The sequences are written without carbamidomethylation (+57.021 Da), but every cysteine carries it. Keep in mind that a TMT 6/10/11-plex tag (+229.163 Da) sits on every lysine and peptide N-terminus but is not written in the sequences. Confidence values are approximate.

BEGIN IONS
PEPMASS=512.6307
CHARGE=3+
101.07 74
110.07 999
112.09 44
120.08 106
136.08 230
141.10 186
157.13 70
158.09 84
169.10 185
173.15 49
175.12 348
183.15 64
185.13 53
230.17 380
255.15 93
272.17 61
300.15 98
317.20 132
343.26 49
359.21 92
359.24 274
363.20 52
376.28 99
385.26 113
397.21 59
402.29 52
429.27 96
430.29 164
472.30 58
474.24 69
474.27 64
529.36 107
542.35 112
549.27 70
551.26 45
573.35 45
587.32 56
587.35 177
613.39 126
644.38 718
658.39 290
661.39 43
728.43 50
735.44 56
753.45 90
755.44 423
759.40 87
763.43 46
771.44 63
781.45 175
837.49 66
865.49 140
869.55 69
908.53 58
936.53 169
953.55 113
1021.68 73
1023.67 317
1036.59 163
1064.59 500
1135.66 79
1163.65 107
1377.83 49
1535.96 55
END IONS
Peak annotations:
175.12  y1+
359.24  y3+
474.27  y4+
587.35  y5+
658.39  y6+
755.44  y7+
317.20  b1+
430.29  b2+
529.36  b3+
644.38  b4+
781.45  b5+
158.09  y1-NH3+
763.43  b5-H2O+
402.29  a2+
753.45  a5+
141.10  int(PA-CO)
157.13  int(AL-CO)
169.10  int(PA)
185.13  int(AL)
300.15  int(ALD)
397.21  int(PALD)
110.07  imm. H
112.09  imm. R-NH3
230.17  tag ion
Best match: SIVDHPALDAIR
Certainty: 0.99
Precursor mass error: +2.1 ppm | Explained intensity: 57% | Cleavages seen: 10 of 11 | Residues whose order the peaks leave open: A10-I11

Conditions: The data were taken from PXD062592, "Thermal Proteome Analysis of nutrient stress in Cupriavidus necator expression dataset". organism=Cupriavidus necator H16. The sample: strain: H16; material: cells. Proteins were proteolysed with trypsin. The mass spectrometer was Q Exactive. Note that fragments of known charge are reported as if singly charged.